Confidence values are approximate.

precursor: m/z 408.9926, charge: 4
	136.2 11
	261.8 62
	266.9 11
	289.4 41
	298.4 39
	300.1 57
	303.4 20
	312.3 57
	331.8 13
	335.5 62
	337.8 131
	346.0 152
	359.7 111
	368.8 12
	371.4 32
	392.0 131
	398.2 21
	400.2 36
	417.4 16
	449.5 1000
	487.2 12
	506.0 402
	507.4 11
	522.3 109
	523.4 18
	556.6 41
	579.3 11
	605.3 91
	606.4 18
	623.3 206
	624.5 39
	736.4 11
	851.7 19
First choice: (+229.16)-EYTIDIHK(+229.16)R, 0.99
Modifications: a TMT 6/10/11-plex tag on the N-terminus and a TMT 6/10/11-plex tag on K8 | Chemical formula: C68[13C]8H123N17[15N]2O20 | Calculated monoisotopic mass: 1631.9401 Da | Protein: DNA repair protein RAD50 (PAPYR_561, A0ABQ8UTX3) | Protein positions: 58-66 | Neutral mass: 1631.941 Da | Order taken from the database: E1-Y2, H7-R9
Ions assigned:
* 300.1 = y5^3
* 312.3 = b3^2
* 335.5 = y3^2
* 337.8 = y6^3
* 359.7 = b4-18^2
* 371.4 = y7^3
* 392.0 = y4^2
* 449.5 = y5^2
* 506.0 = y6^2
* 522.3 = b2
* 523.4 = b2+i
* 556.6 = y7^2
* 605.3 = b3-18
* 606.4 = b3-18+i
* 623.3 = b3
* 624.5 = b3+i
* 736.4 = b4

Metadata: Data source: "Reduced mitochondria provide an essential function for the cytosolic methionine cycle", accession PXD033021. Taxonomy: Paratrimastix pyriformis. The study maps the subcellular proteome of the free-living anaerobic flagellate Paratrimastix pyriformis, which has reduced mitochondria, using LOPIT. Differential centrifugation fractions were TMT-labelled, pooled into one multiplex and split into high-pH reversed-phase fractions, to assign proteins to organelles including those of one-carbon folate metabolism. Sample details: material: cells; tmt channels: differential centrifugation subcellular fractions (LOPIT). Digestion of the proteins employed trypsin. Fragmentation by CID; spectra measured on Orbitrap Fusion. Fragment m/z values are accurate only to about 0.5.